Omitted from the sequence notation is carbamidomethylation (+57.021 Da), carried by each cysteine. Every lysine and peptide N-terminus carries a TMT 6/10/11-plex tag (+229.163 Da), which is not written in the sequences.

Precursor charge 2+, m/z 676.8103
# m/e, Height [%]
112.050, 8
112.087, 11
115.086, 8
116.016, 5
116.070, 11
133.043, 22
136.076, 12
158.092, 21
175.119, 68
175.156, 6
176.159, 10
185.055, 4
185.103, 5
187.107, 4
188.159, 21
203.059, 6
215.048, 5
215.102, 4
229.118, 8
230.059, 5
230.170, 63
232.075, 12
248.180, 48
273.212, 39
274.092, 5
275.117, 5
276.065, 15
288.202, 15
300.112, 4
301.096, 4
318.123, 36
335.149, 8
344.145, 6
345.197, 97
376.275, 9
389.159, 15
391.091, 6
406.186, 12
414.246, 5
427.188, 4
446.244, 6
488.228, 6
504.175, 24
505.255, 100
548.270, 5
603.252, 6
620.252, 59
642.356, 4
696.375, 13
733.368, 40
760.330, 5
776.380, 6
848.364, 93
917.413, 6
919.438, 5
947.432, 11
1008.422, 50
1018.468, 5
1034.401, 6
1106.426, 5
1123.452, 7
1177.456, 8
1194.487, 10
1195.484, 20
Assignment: N[+0.9840]CDLDVACR - confident
Modified residues: deamidation on N1 | Calculated monoisotopic mass: 1351.6063 Da | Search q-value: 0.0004 | Protein: Aldehyde dehydrogenase, dimeric NADP-preferring (ALDH3A1, P30838) | Residues: 222-230 | Measured neutral mass: 1351.606 Da | Order not shown by the fragments: C2-D3, L4-D5
Interpreted peaks: R-NH3 immonium at 112.09, C(cam) immonium at 133.04, y1-NH3 at 158.09, y1 at 175.12, DV-CO internal at 187.11, DV internal at 215.10, DL internal at 229.12, intact tag at 230.17, AC internal at 232.08, CD internal at 276.07, y2-NH3 at 318.12, y2 at 335.15, DLD internal at 344.15, b1 at 345.20, y3-NH3 at 389.16, y3 at 406.19, y4-NH3 at 488.23, CDLD internal at 504.18, y4 at 505.26, y5-NH3 at 603.25, b3 at 620.25, y6 at 733.37, b5 at 848.36, a6 at 919.44, b6 at 947.43, y8 at 1008.42, b7 at 1018.47

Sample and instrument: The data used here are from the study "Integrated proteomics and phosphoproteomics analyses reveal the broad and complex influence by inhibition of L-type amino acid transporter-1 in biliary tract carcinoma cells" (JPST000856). In terms of species, the sample is from Homo sapiens. Digestion protease: trypsin. Note that the instrument was Q Exactive.